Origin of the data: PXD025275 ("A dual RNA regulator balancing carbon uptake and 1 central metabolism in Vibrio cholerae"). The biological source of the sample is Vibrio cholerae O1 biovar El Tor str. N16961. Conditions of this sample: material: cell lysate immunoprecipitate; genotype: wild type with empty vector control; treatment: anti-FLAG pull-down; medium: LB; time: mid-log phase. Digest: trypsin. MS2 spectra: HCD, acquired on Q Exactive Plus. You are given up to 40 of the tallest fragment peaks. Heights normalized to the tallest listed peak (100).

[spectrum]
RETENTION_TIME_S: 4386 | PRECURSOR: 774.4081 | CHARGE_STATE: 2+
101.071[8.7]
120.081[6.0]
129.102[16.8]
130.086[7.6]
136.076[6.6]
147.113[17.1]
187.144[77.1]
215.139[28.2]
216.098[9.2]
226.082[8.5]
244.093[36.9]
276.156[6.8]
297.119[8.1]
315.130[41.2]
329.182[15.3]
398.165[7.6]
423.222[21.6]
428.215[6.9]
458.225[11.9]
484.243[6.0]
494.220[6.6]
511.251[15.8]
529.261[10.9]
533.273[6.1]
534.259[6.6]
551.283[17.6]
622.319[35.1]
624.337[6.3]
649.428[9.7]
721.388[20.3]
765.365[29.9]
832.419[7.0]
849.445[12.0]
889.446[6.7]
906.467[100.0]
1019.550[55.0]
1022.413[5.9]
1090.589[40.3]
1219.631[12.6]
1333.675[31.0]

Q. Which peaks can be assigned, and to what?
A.
y(1) +K: 147.113
y(2) +E: 276.156
y(3) +F: 423.222
y(4) +Q: 551.283
y(5) +A: 622.319
y(6) +V: 721.388
y(7) +Q: 849.445
y(8) +G: 906.467
y(9) +L: 1019.550
y(10) +A: 1090.589
y(11) +E: 1219.631
y(12) +N: 1333.675
b(2) +TI: 215.139
b(3) +N: 329.182
b(4) +E: 458.225
b(5) +A: 529.261
y(1)-H2O: 129.102
y(1)-NH3: 130.086
y(4)-H2O: 533.273
y(4)-NH3: 534.259
y(7)-NH3: 832.419
y(8)-NH3: 889.446
b(5)-H2O: 511.251
b(6)-H2O: 624.337
a(2): 187.144
internal NE-CO: 216.098
internal NE-H2O: 226.082
internal NE: 244.093
internal NEA-H2O: 297.119
internal NEA: 315.130
internal INEA: 428.215
Imm-Q: 101.071
Imm-F: 120.081

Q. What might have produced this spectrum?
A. TINEALGQVAQFEK
Estimated confidence: 0.99

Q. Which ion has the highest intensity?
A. The ion y(8) gives the peak at m/z 906.467; it corresponds to the last 8 residues (GQVAQFEK), charge 1+.